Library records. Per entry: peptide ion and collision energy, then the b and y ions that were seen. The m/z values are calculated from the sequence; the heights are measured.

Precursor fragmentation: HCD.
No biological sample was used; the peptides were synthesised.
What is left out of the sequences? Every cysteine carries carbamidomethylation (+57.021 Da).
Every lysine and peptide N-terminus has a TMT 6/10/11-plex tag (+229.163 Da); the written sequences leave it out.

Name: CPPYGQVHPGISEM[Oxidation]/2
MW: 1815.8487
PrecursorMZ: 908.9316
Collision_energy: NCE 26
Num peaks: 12
390.201 615 b1
584.792 154 b8++
649.286 999 y6
661.829 77 b10++
714.335 154 y13++
718.371 538 b11++
761.887 154 b12++
786.345 154 y7
826.409 307 b13++
1031.518 154 b7
1168.577 692 b8
1427.662 154 y13

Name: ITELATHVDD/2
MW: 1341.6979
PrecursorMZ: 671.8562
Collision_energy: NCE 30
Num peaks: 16
249.072 30 y2
343.254 50 b1
348.140 30 y3
485.199 170 y4
498.290 999 b7++
547.824 490 b8++
573.345 100 b3
586.247 60 y5
605.337 549 b9++
657.284 10 y6
686.429 130 b4
757.466 290 b5
770.368 10 y7
858.513 669 b6
995.572 30 b7
1000.458 20 y9

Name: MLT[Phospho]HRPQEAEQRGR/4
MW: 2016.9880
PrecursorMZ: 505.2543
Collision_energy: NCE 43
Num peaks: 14
130.085 20 y3+++
175.119 340 y1
232.140 370 y2
258.654 959 y4++
357.516 60 y9+++
358.694 310 y6++
361.211 410 b1
409.550 80 y10+++
423.215 70 y7++
455.236 270 y11+++
474.295 230 b2
487.244 100 y8++
516.300 60 y4
535.771 999 y9++

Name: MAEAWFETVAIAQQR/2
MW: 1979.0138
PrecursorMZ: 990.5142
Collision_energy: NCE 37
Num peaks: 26
175.119 370 y1
303.178 90 y2
361.211 759 b1
431.236 100 y3
432.248 490 b2
502.273 230 y4
561.290 999 b3
615.357 100 y5
632.328 779 b4
686.394 180 y6
785.463 120 y7
818.407 450 b5
886.510 260 y8
965.475 200 b6
1015.553 200 y9
1094.518 170 b7
1162.621 280 y10
1195.566 120 b8
1294.634 60 b9
1348.701 190 y11
1365.671 90 b10
1419.738 160 y12
1478.755 20 b11
1548.781 50 y13
1549.792 30 b12
1619.818 60 y14

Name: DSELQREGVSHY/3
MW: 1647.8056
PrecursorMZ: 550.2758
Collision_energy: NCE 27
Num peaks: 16
182.081 80 y1
319.140 50 y2
345.197 20 b1
406.172 20 y3
432.229 10 b2
479.761 20 b6++
544.778 70 y9++
561.272 70 b3
562.262 40 y5
572.793 20 b8++
622.328 180 b9++
652.815 30 y11++
665.844 999 b10++
674.356 30 b4
691.305 20 y6
734.373 290 b11++

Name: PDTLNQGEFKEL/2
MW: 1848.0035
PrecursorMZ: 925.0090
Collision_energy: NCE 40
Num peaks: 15
132.102 30 y1
442.250 999 b2
543.298 380 b3
618.402 110 y3
656.382 140 b4
765.471 160 y4
770.425 200 b5
894.513 50 y5
898.483 90 b6
951.535 150 y6
955.505 80 b7
1079.593 80 y7
1084.547 100 b8
1193.636 70 y8
1231.616 60 b9

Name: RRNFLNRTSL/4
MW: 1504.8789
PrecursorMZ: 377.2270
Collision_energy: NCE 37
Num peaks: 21
132.102 608 y1
181.462 217 b2+++
193.639 87 b1++
219.134 282 y2
219.477 565 b3+++
268.499 195 b4+++
271.690 261 b2++
306.194 652 b5+++
328.711 195 b3++
344.208 543 b6+++
386.271 65 b1
396.242 326 b7+++
402.246 217 b4++
429.925 261 b8+++
458.788 304 b5++
458.935 130 b9+++
476.283 195 y4
515.809 999 b6++
590.326 717 y5
703.410 174 y6
850.478 87 y7

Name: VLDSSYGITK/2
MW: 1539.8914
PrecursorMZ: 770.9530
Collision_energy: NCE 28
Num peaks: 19
329.239 509 b1
376.276 270 y1
442.323 230 b2
477.323 270 y2
557.350 999 b3
590.407 60 y3
606.837 20 y9++
644.382 100 b4
647.429 240 y4
731.414 120 b5
810.492 130 y5
894.477 120 b6
897.524 80 y6
951.498 60 b7
984.556 569 y7
1064.583 100 b8
1099.583 140 y8
1165.630 80 b9
1212.667 240 y9

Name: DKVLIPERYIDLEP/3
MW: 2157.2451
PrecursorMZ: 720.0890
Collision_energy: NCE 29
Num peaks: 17
116.071 666 y1
345.197 83 b1
351.731 42 b2++
401.265 104 b3++
457.807 312 b4++
514.349 520 b5++
627.397 62 b7++
843.521 21 b10++
901.035 271 b11++
905.473 21 y7
907.535 62 y13++
914.608 21 b4
957.577 187 b12++
1022.098 999 b13++
1027.692 42 b5
1131.568 187 y9
1244.652 42 y10

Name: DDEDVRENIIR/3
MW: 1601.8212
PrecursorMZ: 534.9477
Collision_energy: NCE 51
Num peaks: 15
175.119 999 y1
288.203 150 y2
345.197 270 b1
400.741 20 y6++
401.287 80 y3
450.275 170 y7++
460.224 739 b2
480.235 60 b6++
515.330 170 y4
544.757 20 b7++
589.267 230 b3
601.778 30 b8++
644.373 200 y5
704.294 539 b4
803.362 30 b5

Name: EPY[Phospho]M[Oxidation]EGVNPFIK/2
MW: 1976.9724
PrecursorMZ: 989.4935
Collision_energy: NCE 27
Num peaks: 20
359.213 999 b1
376.276 380 y1
489.360 80 y2
636.428 10 y3
699.295 10 b3
733.481 250 y4
810.391 180 y11++
846.331 10 b4
847.524 110 y5
946.592 20 y6
975.373 50 b5
1003.614 70 y7
1032.395 10 b6
1131.463 60 b7
1245.506 110 b8
1279.692 10 y9
1489.627 20 b10
1522.721 10 y10
1602.711 70 b11
1619.774 180 y11

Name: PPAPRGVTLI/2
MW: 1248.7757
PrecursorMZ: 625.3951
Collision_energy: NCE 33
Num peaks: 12
132.102 92 y1
245.186 261 y2
327.223 92 b1
346.234 108 y3
374.737 461 b5++
403.248 92 b6++
452.782 169 b7++
495.313 584 b3
503.306 353 b8++
559.848 953 b9++
755.477 154 y7
923.567 999 y9

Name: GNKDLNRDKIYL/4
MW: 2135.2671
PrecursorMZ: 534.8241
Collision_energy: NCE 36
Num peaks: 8
295.165 133 y2
437.263 999 b4++
457.930 133 b8+++
493.805 133 b5++
550.827 67 b6++
575.843 67 y7++
617.368 67 y11+++
632.385 533 y8++